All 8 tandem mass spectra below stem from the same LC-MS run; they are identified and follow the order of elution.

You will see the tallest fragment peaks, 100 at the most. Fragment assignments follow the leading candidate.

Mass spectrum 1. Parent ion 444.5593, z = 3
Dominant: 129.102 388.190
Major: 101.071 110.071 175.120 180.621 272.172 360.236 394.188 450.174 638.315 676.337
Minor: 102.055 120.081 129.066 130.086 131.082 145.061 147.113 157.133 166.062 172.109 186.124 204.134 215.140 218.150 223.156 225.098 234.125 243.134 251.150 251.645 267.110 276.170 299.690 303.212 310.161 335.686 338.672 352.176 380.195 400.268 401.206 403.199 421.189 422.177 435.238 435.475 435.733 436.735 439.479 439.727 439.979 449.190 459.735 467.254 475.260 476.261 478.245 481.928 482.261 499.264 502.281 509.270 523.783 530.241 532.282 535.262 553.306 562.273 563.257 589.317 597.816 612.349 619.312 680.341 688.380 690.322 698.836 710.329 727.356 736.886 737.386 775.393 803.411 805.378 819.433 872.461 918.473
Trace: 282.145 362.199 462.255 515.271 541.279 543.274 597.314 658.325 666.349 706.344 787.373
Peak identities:
y_1: 147.11
y_2: 204.13
y_4: 362.20
y_5: 499.26
y_6: 612.35
y_8: 872.46
y_8++: 436.74
b_2: 129.07
y_1-H2O: 129.10
y_1-NH3: 130.09
y_2-H2O: 186.12
a_2: 101.07
immonium E: 102.06
immonium H: 110.07
Assignment: GAETTPYLHGTGK - strong, 90%
Chemical formula: C58H90N16O20; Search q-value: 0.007
Likely interfering peptide: QSNHLFKLEGSGDGKR [z=4] - y_1 175.12, y_2 303.21, y_3 360.24, y_4 475.26, y_5 532.28, y_6 619.31, y_7 676.34, b_6 727.36, y_8 805.38

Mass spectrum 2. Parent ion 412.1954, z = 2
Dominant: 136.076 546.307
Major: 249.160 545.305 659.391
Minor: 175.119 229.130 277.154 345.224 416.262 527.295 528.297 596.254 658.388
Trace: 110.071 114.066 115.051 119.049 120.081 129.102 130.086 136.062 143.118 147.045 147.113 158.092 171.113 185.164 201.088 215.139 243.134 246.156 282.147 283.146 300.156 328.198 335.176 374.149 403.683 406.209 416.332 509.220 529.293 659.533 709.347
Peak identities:
y_1: 147.11
y_3: 335.18
y_4: 406.21
y_5: 509.22
y_6: 596.25
y_7: 709.35
b_2: 115.05
y_1-H2O: 129.10
y_1-NH3: 130.09
p-NH3++: 403.68
Assignment: GGLSCAGMK - strong, 90%
Chemical formula: C32H58N10O11S2; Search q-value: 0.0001
Likely interfering peptide: YLEAVAR [z=2] - y_1 175.12, y_2 246.16, b_2 277.15, y_3 345.22, y_4 416.26, y_5 545.31, y_6 658.39

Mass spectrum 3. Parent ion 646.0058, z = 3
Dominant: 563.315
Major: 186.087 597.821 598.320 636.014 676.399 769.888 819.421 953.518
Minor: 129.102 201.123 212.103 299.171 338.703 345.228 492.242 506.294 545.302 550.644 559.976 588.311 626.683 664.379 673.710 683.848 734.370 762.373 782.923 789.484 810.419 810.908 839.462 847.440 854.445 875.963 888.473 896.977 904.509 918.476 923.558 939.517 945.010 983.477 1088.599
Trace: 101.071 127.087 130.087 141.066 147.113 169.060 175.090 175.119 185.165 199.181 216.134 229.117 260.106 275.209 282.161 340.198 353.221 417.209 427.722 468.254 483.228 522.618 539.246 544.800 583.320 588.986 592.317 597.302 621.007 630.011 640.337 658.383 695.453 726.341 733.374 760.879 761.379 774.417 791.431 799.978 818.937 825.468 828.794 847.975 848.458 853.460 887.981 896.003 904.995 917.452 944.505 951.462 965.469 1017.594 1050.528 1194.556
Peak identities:
y_1: 175.12
y_3: 345.23
y_6: 588.31
y_11++: 597.82
y_13++: 683.85
y_14++: 734.37
y_15++: 769.89
y_16++: 819.42
y_17++: 875.96
b_2: 186.09
b_3: 299.17
y_15-H2O++: 760.88
y_15-NH3++: 761.38
y_16-H2O++: 810.42
y_16-NH3++: 810.91
b_2-NH3: 169.06
y_11++ isotope: 598.32
Assignment: ANIVATGDHRVVDGADIGR - very strong, 99%
Chemical formula: C80H134N28O28; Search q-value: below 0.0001

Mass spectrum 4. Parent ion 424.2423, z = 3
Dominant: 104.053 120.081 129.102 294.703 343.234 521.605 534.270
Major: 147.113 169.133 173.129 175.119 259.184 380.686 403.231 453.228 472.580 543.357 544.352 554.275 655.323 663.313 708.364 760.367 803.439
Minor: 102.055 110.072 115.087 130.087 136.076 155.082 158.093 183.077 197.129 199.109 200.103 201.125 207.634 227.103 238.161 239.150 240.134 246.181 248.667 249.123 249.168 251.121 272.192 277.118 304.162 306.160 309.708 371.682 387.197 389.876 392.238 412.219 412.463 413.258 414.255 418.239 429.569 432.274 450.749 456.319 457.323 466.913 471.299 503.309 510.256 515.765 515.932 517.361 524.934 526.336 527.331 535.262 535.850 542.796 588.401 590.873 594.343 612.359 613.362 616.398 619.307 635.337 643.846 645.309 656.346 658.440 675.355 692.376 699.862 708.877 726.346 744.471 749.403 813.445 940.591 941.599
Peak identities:
y_1: 175.12
y_2: 306.16
y_3: 453.23
y_4: 554.28
y_5: 655.32
b_3: 432.27
b_5: 616.40
y_1-NH3: 158.09
b_3-H2O++: 207.63
a_5: 588.40
p-H2O+++: 418.24
immonium M: 104.05
immonium F: 120.08
Assignment: RKFLATTFMR - very strong, 99%
Chemical formula: C58H95N17O13S; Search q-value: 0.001
Likely interfering peptide: MFEIREKPEMVER [z=4] - y_2 304.16, y_3 403.23, y_4 534.27, y_5 663.31, y_6 760.37

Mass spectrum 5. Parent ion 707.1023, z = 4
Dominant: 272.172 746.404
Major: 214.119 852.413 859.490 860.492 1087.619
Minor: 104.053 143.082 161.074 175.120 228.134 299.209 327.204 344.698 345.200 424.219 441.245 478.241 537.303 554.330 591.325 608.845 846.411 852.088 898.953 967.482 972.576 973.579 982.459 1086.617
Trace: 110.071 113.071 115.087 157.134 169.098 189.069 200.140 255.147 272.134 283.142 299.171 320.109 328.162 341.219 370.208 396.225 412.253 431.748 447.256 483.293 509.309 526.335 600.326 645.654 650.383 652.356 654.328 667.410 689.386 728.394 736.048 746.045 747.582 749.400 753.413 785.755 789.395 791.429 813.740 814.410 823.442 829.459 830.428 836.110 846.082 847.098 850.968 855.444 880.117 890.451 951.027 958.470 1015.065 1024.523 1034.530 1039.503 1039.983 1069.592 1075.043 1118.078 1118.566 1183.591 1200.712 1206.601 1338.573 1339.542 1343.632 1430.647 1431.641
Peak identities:
y_1: 175.12
y_2: 272.17
y_5: 652.36
y_6: 749.40
y_7++: 431.75
y_17++: 1034.53
y_21+++: 836.11
b_2: 189.07
b_3: 320.11
b_17++: 982.46
b_21+++: 813.74
b_22+++: 852.09
y_2-NH3: 255.15
a_2: 161.07
int(PHKD): 478.24
immonium M: 104.05
immonium H: 110.07
Assignment: GMMSTIHSYTNDQRILDLPHKDPR - strong, 90%
Chemical formula: C120H193N37O38S2; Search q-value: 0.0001
Likely interfering peptide: AAAINIIPTTTGAAK [z=2] - b_2 143.08, b_3 214.12, b_4 327.20, b_5 441.25, y_5 447.26, b_6 554.33, b_7 667.41, y_8 746.40, y_9 859.49, y_10 972.58, y_11 1086.62

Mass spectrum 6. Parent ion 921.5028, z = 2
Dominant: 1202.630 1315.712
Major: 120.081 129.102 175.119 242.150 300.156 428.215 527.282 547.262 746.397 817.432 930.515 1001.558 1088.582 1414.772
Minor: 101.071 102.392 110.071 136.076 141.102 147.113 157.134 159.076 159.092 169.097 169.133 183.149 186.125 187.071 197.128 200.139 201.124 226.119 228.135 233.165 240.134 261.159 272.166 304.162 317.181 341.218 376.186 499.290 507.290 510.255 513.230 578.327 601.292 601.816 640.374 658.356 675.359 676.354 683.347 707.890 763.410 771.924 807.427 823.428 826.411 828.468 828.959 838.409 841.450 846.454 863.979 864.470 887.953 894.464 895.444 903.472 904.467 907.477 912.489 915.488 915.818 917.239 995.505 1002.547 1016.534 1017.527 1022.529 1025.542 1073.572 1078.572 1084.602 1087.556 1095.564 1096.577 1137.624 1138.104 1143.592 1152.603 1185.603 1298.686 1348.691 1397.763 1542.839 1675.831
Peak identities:
y_1: 175.12
y_2: 304.16
y_4: 547.26
y_5: 675.36
y_6: 746.40
y_7: 817.43
y_8: 930.52
y_9: 1001.56
y_10: 1088.58
y_11: 1202.63
y_11++: 601.82
y_12: 1315.71
y_12++: 658.36
y_13: 1414.77
y_13++: 707.89
y_14: 1542.84
y_14++: 771.92
y_15++: 828.47
y_16++: 863.98
b_2: 187.07
b_3: 300.16
b_4: 428.22
b_5: 527.28
b_6: 640.37
b_8: 841.45
b_9: 912.49
y_11-NH3: 1185.60
y_12-NH3: 1298.69
y_13-NH3: 1397.76
y_14-NH3++: 763.41
b_5-NH3: 510.26
b_8-H2O: 823.43
b_9-H2O: 894.46
b_9-NH3: 895.44
a_2: 159.08
a_5: 499.29
int(KG): 186.13
int(AK): 200.14
int(QV): 228.14
int(LQ): 242.15
int(LQV): 341.22
immonium Q: 101.07
immonium W: 159.09
Assignment: DALQVLNSALAAKGWER - very strong, 99%
Chemical formula: C81H132N24O25; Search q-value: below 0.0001

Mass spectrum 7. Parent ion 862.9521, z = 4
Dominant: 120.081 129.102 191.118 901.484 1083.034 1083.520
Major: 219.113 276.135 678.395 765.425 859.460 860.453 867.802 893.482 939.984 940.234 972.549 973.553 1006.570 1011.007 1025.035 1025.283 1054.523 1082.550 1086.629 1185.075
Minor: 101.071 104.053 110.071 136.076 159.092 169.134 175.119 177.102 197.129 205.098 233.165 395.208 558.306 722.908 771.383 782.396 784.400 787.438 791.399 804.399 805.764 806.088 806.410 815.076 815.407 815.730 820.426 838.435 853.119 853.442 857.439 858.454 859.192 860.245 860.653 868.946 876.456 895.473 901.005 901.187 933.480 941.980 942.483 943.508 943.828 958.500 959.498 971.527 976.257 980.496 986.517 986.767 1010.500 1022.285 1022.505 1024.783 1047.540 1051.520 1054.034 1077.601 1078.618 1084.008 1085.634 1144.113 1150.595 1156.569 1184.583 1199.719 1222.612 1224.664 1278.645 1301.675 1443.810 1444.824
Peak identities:
y_1: 175.12
y_6: 678.40
y_7: 765.43
y_8: 893.48
y_9: 1006.57
y_10: 1077.60
y_11: 1224.66
y_16++: 857.44
b_15++: 804.40
b_17++: 941.98
b_22+++: 791.40
b_23+++: 815.08
b_24++: 1278.65
b_30+++: 1054.52
y_8-NH3: 876.46
b_17-NH3++: 933.48
p-H2O++++: 858.45
immonium Q: 101.07
immonium F: 120.08
immonium Y: 136.08
b_23+++ isotope: 815.41
b_17++ isotope: 942.48
Assignment: KDNAAAGAFYRELAEKFPSSAFALQSGGYLLR - strong, 90%
Chemical formula: C157H238N42O46; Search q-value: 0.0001
Likely interfering peptide: AFGFGSCDPMEGSTIIINAEKLER [z=3] - b_2 219.11, b_3 276.14, y_7 859.46, y_8 972.55, y_9 1085.63, y_13 1443.81

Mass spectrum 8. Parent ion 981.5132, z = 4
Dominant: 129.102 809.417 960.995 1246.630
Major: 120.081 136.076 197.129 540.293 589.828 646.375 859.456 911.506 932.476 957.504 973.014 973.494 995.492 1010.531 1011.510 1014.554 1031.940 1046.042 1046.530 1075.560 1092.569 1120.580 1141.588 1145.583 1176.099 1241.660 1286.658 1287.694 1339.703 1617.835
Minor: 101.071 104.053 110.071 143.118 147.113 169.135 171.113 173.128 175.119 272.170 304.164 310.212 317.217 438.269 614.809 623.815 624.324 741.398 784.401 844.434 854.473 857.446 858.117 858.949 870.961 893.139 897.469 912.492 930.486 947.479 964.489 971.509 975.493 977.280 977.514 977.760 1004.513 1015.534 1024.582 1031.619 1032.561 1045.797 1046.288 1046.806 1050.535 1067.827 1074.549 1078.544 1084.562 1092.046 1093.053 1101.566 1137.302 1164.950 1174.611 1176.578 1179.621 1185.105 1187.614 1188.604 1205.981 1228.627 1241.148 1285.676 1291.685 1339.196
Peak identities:
y_1: 147.11
y_3: 317.22
y_14: 1617.84
y_14++: 809.42
y_15++: 858.95
y_16++: 932.48
y_17++: 961.00
y_18++: 1010.53
y_19++: 1092.05
y_20++: 1120.58
y_22++: 1241.15
y_24++: 1339.20
y_24+++: 893.14
b_7: 844.43
b_8: 957.50
b_9: 1014.55
b_10: 1145.58
b_11: 1246.63
b_11++: 623.82
b_16++: 870.96
y_1-H2O: 129.10
y_21-NH3++: 1176.10
b_11-H2O: 1228.63
b_11-H2O++: 614.81
int(VGF): 304.16
int(PVL): 310.21
int(PVLQ): 438.27
immonium Q: 101.07
immonium M: 104.05
immonium F: 120.08
immonium Y: 136.08
y_15++ isotope: 859.46
y_22++ isotope: 1241.66
y_24++ isotope: 1339.70
Assignment: IVSRMEQLGMTPVLQGYVGFVPSDFQENVRIDGLK - strong, 90%
Chemical formula: C175H280N46O52S2; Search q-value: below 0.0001

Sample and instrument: The sample comes from Akkermansia muciniphila ATCC BAA-835. Recorded for this sample: strain: MucT (ATCC BAA-835); material: cells; medium: basal medium; treatment: vehicle control; time: 21 h. Digestion enzyme: trypsin. Spectra from Orbitrap Exploris 480, fragmentation method HCD.